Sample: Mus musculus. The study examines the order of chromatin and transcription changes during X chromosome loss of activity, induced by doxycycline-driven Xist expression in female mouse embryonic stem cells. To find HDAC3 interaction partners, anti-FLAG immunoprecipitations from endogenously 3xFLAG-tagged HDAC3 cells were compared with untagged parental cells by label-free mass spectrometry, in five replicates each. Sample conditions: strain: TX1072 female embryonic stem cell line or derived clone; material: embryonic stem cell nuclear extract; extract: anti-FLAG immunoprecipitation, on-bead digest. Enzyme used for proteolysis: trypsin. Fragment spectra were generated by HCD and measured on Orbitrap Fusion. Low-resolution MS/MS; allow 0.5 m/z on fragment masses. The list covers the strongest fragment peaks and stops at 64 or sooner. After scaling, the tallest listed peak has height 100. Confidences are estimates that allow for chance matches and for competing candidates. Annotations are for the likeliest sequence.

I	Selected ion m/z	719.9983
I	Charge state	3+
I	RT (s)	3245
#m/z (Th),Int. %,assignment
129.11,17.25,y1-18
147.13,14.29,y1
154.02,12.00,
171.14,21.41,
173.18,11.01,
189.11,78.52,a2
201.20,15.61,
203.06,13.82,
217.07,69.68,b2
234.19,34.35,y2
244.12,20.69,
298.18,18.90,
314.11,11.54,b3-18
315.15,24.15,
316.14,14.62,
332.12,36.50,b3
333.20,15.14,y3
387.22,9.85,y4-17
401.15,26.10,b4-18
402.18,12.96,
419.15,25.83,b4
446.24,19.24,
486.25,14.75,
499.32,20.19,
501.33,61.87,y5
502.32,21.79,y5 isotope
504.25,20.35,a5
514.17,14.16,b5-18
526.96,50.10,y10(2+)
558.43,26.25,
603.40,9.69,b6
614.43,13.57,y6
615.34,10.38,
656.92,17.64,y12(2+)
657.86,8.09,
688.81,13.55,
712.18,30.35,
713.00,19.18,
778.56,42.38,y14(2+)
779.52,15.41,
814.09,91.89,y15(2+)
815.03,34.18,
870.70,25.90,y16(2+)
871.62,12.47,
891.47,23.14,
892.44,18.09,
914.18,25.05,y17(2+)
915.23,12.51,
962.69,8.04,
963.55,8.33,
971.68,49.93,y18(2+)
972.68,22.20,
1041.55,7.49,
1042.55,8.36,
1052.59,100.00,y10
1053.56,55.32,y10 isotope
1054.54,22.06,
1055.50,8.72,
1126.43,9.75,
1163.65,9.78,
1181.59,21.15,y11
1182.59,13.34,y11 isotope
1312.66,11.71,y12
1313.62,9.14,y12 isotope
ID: SEDSLADQMEPTCHLPAVSK - confident
PTMs: none
Elemental formula: C89H144N24O34S2
Calculated mass: 2156.9718 Da
Precursor error: +0.6 ppm
Cleavages seen: 13 of 19
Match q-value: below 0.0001
Taxon: Mus musculus
Neutral mass: 2156.973 Da